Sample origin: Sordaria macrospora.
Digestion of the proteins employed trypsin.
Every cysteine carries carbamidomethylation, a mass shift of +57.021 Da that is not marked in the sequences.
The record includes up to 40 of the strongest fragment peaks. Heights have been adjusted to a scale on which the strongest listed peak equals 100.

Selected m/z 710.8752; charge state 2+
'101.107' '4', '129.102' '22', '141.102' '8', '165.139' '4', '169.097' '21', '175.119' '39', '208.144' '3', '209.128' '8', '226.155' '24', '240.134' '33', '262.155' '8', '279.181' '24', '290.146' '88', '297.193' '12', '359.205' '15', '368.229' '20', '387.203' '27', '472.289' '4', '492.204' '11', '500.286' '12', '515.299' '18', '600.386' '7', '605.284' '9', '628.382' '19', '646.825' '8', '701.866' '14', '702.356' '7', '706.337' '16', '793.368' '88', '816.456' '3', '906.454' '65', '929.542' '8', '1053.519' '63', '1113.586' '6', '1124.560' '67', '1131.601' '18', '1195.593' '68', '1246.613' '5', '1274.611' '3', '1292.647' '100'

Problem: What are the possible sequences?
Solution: KPAAFISTISDDR
Est. probability: 99%

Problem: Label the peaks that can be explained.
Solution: {"a1": 101.107, "int. PA-28": 141.102, "int. PA": 169.097, "y1": 175.119, "b2-18": 208.144, "b2-17": 209.128, "b2": 226.155, "int. PAA": 240.134, "b3-18": 279.181, "y2": 290.146, "b3": 297.193, "b4": 368.229, "int. PAAF": 387.203, "y4": 492.204, "int. PAAFI": 500.286, "b5": 515.299, "a6": 600.386, "y5": 605.284, "b6": 628.382, "y12(2+)": 646.825, "p-18(2+)": 701.866, "p-17(2+)": 702.356, "y6": 706.337, "y7": 793.368, "b8": 816.456, "y8": 906.454, "b9": 929.542, "y9": 1053.519, "b11-18": 1113.586, "y10": 1124.560, "b11": 1131.601, "y11": 1195.593, "y12": 1292.647}

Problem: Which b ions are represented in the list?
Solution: b2, b3, b4, b5, b6, b8, b9 and b11.

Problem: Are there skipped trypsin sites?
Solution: Zero.